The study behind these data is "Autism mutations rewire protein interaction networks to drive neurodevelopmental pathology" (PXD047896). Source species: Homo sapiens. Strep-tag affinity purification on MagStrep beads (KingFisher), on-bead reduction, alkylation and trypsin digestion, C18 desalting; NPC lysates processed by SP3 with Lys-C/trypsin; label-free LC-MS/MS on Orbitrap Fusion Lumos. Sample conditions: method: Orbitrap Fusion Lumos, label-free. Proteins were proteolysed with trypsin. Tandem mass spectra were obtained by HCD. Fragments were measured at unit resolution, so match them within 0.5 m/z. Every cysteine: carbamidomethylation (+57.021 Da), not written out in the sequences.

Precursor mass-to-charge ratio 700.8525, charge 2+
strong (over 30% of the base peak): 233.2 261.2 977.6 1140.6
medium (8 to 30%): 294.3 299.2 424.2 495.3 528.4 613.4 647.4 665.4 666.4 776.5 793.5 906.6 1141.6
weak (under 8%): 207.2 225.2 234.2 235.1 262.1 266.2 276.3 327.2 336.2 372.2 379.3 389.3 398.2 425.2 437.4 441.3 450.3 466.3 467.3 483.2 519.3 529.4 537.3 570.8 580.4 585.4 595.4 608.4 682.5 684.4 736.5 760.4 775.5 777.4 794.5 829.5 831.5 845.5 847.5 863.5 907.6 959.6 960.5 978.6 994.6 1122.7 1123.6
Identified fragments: {"y2 +FK": 294.3, "y3 +F": 441.3, "y4 +S": 528.4, "y5 +H": 665.4, "y6 +Q": 793.5, "y7 +L": 906.6, "y8 +A": 977.6, "y9 +Y": 1140.6, "y9++": 570.8, "b2 +PY": 261.2, "b3 +Y": 424.2, "b4 +A": 495.3, "b5 +L": 608.4, "b6 +Q": 736.5, "y2-H2O": 276.3, "y5-H2O": 647.4, "y6-H2O": 775.5, "y6-NH3": 776.5, "y8-H2O": 959.6, "y9-H2O": 1122.7, "a2": 233.2, "a4": 467.3, "a5": 580.4, "a7": 845.5, "b3 M+1": 425.2, "y4 M+1": 529.4, "y5 M+1": 666.4, "y6-NH3 M+1": 777.4, "y6 M+1": 794.5, "y7 M+1": 907.6, "y8 M+1": 978.6, "y9 M+1": 1141.6}
Top hit: PYYALQHSFFK [almost certain, 99%]
Molecular formula: C70H93N15O16 | Calculated mass: 1399.6925 Da | Explained intensity: 77% | Backbone bonds with an ion: 8 of 10 | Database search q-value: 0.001 | Taxon: Homo sapiens | Neutral mass: 1399.690 Da